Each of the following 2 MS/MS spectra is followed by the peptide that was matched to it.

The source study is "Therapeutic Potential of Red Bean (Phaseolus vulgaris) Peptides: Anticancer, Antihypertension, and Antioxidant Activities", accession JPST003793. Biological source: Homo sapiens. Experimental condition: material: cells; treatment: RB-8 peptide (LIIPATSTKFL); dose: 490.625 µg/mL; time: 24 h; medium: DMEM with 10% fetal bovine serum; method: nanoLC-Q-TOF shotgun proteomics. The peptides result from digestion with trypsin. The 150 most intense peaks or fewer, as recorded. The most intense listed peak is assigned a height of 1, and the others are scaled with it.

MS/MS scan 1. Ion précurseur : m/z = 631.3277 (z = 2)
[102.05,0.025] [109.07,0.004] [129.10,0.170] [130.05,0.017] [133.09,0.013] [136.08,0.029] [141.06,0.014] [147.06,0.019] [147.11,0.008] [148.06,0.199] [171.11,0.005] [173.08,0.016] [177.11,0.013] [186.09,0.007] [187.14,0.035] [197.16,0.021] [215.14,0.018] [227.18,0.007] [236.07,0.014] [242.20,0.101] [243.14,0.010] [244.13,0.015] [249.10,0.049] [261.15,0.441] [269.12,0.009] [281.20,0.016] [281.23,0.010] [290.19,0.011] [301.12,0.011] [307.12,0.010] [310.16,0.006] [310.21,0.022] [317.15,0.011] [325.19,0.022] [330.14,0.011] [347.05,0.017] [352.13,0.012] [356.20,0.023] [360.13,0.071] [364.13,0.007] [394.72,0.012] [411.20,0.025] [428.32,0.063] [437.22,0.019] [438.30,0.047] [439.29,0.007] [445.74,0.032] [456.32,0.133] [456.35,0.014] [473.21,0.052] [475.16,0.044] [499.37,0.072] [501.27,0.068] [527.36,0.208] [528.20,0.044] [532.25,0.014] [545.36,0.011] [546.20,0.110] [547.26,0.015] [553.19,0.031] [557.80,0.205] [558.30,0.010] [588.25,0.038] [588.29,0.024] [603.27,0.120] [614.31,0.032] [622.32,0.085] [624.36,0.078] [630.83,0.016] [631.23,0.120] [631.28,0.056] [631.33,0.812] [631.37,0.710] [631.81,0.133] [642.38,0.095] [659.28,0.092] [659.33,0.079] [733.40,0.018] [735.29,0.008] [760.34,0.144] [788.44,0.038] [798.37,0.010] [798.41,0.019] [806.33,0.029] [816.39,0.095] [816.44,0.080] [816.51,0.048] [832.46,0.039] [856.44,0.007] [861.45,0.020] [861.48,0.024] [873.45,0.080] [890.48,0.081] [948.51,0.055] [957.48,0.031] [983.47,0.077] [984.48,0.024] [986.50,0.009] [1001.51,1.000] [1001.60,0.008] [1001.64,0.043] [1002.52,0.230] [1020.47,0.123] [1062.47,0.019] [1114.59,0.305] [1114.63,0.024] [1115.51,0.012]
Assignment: KITIADC[+71.0371]GQLE (high)
Annotation:
* 130.05 = y1-18
* 148.06 = y1
* 186.09 = internal-GQ
* 261.15 = y2
* 437.22 = b8^2
* 439.29 = b4-17
* 456.32 = b4
* 475.16 = internal-DC[+71.0371]GQ
* 501.27 = b9^2
* 527.36 = b5
* 557.80 = b10^2
* 558.30 = b10^2+i
* 622.32 = precursor-18^2
* 624.36 = b6-18
* 631.33 = precursor^2
* 642.38 = b6
* 735.29 = y6
* 788.44 = a7
* 798.41 = b7-18
* 806.33 = y7
* 816.44 = b7
* 856.44 = b8-17
* 873.45 = b8
* 1001.51 = b9
* 1002.52 = b9+i
* 1020.47 = y9
* 1114.59 = b10

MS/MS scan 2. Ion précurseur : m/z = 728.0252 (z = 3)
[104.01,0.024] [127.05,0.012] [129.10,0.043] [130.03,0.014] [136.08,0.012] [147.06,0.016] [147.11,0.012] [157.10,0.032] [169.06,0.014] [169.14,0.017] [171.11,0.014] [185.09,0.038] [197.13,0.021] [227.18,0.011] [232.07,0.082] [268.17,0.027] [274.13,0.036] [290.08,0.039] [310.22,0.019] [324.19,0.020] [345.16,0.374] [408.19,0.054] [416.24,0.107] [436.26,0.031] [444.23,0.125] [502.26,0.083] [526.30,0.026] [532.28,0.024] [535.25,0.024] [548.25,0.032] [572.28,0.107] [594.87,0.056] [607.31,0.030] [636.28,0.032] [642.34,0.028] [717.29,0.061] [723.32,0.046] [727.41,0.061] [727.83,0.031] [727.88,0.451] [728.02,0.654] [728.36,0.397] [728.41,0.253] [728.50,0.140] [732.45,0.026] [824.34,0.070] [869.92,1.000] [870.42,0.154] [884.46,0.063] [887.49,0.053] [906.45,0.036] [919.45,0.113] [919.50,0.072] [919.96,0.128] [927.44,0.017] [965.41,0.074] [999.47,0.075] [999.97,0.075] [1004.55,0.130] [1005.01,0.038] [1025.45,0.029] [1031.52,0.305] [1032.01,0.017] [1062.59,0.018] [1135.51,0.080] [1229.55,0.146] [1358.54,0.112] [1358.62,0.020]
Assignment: C[+71.0371]GLVPVLAENYKTEGESC[+71.0371]K (high)
Annotation:
* 129.10 = y1-18
* 136.08 = imm Y
* 147.06 = a1
* 147.11 = y1
* 197.13 = internal-VP
* 232.07 = b2
* 310.22 = internal-LVP
* 345.16 = b3
* 408.19 = y3
* 444.23 = b4
* 535.25 = internal-ENYK
* 728.02 = precursor^3
* 728.36 = precursor^3+i
* 824.34 = y7
* 869.92 = y15^2
* 870.42 = y15^2+i
* 919.45 = y16^2
* 919.96 = y16^2+i
* 1229.55 = y10